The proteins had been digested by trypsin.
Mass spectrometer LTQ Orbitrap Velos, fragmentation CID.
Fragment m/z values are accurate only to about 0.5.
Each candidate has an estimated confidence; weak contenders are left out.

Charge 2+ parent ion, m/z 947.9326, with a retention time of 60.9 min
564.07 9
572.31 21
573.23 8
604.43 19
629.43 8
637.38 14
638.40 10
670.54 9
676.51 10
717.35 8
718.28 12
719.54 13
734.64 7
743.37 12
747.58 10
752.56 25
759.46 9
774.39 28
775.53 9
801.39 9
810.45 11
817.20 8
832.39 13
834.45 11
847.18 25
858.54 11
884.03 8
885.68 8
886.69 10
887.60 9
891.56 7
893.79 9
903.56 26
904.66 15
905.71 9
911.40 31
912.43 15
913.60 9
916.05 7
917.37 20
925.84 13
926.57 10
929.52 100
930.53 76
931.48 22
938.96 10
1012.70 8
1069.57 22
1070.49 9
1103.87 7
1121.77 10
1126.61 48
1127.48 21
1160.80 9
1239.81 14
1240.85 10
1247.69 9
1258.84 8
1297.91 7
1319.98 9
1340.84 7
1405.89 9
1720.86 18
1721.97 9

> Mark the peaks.
* 637.38 = y5
* 774.39 = y6
* 911.40 = y7
* 1012.70 = y8
* 1069.57 = y9
* 1126.61 = y10
* 564.07 = y10^2
* 1239.81 = y11
* 1340.84 = y12
* 752.56 = y13^2
* 891.56 = y15^2
* 1258.84 = b11
* 1720.86 = b15
* 938.96 = p-18^2
* 775.53 = y6 13C
* 912.43 = y7 13C
* 1070.49 = y9 13C
* 1127.48 = y10 13C
* 1240.85 = y11 13C
* 1721.97 = b15 13C

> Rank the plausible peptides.
IYDYTLGGTHHFEADR
Probability correct: 0.99

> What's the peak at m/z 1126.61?
m/z 1126.61 = y10; the last 10 residues (GGTHHFEADR), charge 1+.

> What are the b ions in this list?
b11 and b15.

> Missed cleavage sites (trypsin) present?
Missed sites: 0.